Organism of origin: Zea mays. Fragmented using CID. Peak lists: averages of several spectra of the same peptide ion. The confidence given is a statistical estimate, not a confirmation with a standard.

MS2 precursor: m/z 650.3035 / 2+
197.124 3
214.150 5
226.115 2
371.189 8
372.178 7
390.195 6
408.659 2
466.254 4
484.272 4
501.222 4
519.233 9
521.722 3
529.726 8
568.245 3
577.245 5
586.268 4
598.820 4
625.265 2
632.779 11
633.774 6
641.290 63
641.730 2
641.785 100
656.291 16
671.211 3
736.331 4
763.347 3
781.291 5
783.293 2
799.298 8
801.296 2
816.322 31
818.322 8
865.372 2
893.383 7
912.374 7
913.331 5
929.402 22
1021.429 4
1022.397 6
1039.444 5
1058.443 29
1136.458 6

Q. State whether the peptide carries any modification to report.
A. Yes: carbamidomethylation on C5.

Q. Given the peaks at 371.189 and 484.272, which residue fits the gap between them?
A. The gap equals 113.083 and corresponds to leucine or isoleucine (L/I), which has a residue mass of 113.084.

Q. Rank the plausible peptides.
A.
  QIEIC(cam)HEENK: very strong

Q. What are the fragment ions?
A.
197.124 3 ?
214.150 5 a_2
226.115 2 ?
371.189 8 b_3
372.178 7 y_3-H2O
390.195 6 y_3
408.659 2 y_6²⁺
466.254 4 ?
484.272 4 b_4
501.222 4 y_4-H2O
519.233 9 y_4
521.722 3 ?
529.726 8 y_8²⁺
568.245 3 b_9-H2O²⁺
577.245 5 b_9²⁺
586.268 4 y_9²⁺
598.820 4 ?
625.265 2 ?
632.779 11 ?
633.774 6 ?
641.290 63 prec-H2O²⁺
641.730 2 ?
641.785 100 prec-NH3²⁺
656.291 16 y_5
671.211 3 ?
736.331 4 ?
763.347 3 b_6-H2O
781.291 5 ?
783.293 2 ?
799.298 8 y_6-NH3
801.296 2 ?
816.322 31 y_6
818.322 8 ?
865.372 2 ?
893.383 7 b_7-NH3
912.374 7 y_7-NH3
913.331 5 ?
929.402 22 y_7
1021.429 4 b_8-H2O
1022.397 6 ?
1039.444 5 b_8
1058.443 29 y_8
1136.458 6 b_9-NH3

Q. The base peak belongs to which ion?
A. m/z 641.785 is identified as prec-NH3²⁺, representing the whole peptide after loss of ammonia.